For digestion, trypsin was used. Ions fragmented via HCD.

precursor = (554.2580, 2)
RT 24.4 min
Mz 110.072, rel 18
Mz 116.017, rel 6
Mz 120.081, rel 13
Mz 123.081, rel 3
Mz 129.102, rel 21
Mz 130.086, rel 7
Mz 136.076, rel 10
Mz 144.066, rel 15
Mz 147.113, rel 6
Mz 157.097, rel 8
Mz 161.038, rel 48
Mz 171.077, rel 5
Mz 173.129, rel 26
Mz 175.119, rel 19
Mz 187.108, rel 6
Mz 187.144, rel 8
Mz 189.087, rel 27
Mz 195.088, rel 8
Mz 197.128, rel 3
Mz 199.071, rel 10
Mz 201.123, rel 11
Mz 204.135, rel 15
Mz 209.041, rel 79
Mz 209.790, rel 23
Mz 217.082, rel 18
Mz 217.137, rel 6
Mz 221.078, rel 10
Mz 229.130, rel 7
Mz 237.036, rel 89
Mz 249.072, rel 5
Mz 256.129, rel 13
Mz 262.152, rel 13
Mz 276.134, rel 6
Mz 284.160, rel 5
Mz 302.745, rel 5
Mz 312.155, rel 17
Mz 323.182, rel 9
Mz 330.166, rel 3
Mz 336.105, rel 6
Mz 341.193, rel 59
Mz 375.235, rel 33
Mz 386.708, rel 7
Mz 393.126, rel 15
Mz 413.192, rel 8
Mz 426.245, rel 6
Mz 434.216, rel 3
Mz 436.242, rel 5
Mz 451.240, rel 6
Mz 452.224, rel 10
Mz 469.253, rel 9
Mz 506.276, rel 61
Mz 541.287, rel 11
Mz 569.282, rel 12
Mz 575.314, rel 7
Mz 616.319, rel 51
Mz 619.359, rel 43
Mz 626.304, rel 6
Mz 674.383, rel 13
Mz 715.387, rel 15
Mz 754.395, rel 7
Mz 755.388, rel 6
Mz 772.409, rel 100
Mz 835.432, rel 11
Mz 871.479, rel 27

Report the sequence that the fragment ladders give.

A neutral mass of 1106.501 Da follows from the precursor at m/z 554.2580 with charge 2+.

y series read C-terminus first; origin at water plus a proton (19.018):
y1 147.113: +128.095 = K
y2 204.135: +57.022 = G
y3 341.193: +137.058 = H
y4 469.253: +128.060 = Q
y5 616.319: +147.066 = F
y6 715.387: +99.068 = V
y7 772.409: +57.022 = G
y8 871.479: +99.070 = V
From the end of the y ladder to the whole peptide (MH+): 236.03 = a gap that may be C(+45.99) + S (this step gives no order)

The b ladder begins at 1.007 (a proton) and is read from the N-terminus:
b2 237.036: +236.029 = a gap that may be C(+45.99) + S (this step gives no order)
b3 336.105: +99.069 = V
b4 393.126: +57.021 = G

Putting the steps together: <236.029>VGVFQHGK. This is not a full sequence.

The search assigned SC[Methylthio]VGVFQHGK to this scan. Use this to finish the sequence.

- SC[Methylthio]: calculated 236.029, observed 236.029
The peptide's calculated mass is 1106.500 Da.

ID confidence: almost certain
Labelled peaks: y_1 147.113, y_2 204.135, y_3 341.193, y_4 469.253, y_5 616.319, y_6 715.387, y_7 772.409, y_7(2+) 386.708, y_8 871.479, y_8(2+) 436.242, b_2 237.036, b_3 336.105, b_4 393.126, y_1-H2O 129.102, y_1-NH3 130.086, y_2-NH3 187.108, y_3-H2O 323.182, y_4-H2O 451.240, y_4-NH3 452.224, y_7-NH3 755.388, a_2 209.041, int(VG) 157.097, int(HG) 195.088, int(C[Methylthio]V-CO) 221.078, int(C[Methylthio]V) 249.072, int(FQ) 276.134, int(FQH) 413.192, imm H 110.072, imm F 120.081